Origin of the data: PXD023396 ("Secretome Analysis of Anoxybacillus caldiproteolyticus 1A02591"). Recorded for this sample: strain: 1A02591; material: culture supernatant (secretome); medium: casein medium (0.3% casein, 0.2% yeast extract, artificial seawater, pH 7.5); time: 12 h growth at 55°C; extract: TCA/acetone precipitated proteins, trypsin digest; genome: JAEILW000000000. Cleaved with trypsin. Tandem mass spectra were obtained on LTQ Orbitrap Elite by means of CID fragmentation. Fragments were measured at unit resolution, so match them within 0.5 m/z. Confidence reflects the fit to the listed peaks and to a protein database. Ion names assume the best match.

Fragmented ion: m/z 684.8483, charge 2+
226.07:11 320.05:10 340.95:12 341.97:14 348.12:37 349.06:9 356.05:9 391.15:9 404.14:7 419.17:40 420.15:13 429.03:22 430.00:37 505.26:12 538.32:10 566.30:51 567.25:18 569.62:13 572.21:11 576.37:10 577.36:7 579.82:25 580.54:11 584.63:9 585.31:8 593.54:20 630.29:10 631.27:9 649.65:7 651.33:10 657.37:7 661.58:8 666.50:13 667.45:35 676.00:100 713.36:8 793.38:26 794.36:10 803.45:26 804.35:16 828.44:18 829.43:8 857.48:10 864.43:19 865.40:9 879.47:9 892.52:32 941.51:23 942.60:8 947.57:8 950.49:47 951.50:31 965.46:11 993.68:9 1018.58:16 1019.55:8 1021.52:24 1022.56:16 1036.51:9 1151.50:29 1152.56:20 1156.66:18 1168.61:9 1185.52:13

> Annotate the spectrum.
precursor-H2O^2 at 676.00, b5 at 566.30, y9 at 950.49, b4 at 419.17, b3 at 348.12, y9 13C at 951.50, b11 at 1151.50, y8 at 803.45, b7 at 793.38, y11^2 at 579.82, y10 at 1021.52, b11 13C at 1152.56, b8 at 864.43, b5 13C at 567.25, b10-H2O at 1018.58, y8 13C at 804.35, y10 13C at 1022.56, b4 13C at 420.15, y5 at 505.26, b9 at 965.46, a5 at 538.32, b7 13C at 794.36, a6 at 651.33, y6 at 576.37, b8 13C at 865.40, a4 at 391.15, b10 at 1036.51, b10-H2O 13C at 1019.55, y4 at 404.14

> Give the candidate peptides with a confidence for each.
(pyro)-QVHAFLNATADKA
Probability: 0.99
Other candidates: -

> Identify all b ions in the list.
b3, b4, b5, b7, b8, b9, b10 and b11.

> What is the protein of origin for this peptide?
Phosphoglucomutase (HNR31_001492, A0A7W0BZR6), residues 571 to 583.